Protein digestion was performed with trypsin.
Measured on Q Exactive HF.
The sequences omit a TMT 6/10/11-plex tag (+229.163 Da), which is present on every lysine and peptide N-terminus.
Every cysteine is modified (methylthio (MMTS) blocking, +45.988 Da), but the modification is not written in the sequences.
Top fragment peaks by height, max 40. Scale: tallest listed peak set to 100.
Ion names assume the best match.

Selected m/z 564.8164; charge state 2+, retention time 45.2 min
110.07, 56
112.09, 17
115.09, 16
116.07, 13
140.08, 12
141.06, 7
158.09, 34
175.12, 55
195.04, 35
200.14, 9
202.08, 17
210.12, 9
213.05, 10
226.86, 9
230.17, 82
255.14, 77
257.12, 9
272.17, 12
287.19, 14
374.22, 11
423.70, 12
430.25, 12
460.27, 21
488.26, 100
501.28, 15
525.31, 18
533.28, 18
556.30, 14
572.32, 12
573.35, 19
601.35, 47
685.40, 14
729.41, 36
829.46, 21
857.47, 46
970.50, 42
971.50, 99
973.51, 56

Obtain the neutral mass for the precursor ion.
Subtract 1.00728 from the m/z and multiply the result by 2: 1127.618 Da.

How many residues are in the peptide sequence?
Residue count: 8.

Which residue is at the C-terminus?
Arginine, written R.

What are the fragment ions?
488.26  b3
230.17  intact tag
255.14  y2-NH3
175.12  y1
601.35  b4
857.47  b6
729.41  b5
158.09  y1-NH3
460.27  a3
573.35  a4
112.09  R-NH3 immonium
202.08  SN internal
556.30  parent-NH3++
287.19  b1
272.17  y2
374.22  b2
257.12  QQ internal

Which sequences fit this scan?
1. GSNLQQPR, probability 99%

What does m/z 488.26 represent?
Peak m/z 488.26 -> b3: the first 3 residues (GSN), charge 1+.

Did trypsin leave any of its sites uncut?
It has none.

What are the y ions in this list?
y1 and y2.

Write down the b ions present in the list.
b1, b2, b3, b4, b5 and b6.